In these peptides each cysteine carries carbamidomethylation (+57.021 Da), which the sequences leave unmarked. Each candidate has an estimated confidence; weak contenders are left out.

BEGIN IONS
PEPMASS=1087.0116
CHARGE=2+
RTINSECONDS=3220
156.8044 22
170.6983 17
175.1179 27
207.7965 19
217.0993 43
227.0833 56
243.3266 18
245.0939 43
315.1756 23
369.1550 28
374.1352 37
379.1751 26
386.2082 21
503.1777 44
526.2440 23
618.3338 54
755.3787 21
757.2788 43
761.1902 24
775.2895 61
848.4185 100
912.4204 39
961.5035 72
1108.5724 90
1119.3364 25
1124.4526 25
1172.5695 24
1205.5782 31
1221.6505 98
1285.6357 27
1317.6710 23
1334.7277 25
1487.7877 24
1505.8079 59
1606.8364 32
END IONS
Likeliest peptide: (ac)-MAEETGGGILFITEGVFGM(ox)R - strong
PTMs: acetylation on the N-terminus and oxidation on M19
Molecular formula: C95H149N23O31S2
Error: -6.7 ppm
Explained intensity: 72%
From protein: 8-amino-7-oxononanoate synthase (Fjoh_2419, A5FH75)
Position in protein: 175-194
Protein's organism: Flavobacterium johnsoniae
Annotation:
175.1179,y1
379.1751,y3
526.2440,y4
912.4204,y8
1172.5695,y10
245.0939,b2
374.1352,b3
503.1777,b4
775.2895,b8
315.1756,y3-CH4SO
618.3338,y6-CH4SO
848.4185,y8-CH4SO
961.5035,y9-CH4SO
1108.5724,y10-CH4SO
1221.6505,y11-CH4SO
1505.8079,y15-CH4SO
227.0833,b2-H2O
757.2788,b8-H2O
217.0993,a2

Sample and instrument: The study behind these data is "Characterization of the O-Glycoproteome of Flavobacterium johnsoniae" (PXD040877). Species of origin: Flavobacterium johnsoniae UW101. Sample conditions: strain: UW101; material: soluble fraction; extract: SDS-PAGE gel bands, trypsin digest. Enzyme: trypsin. Spectra from Orbitrap Fusion Lumos.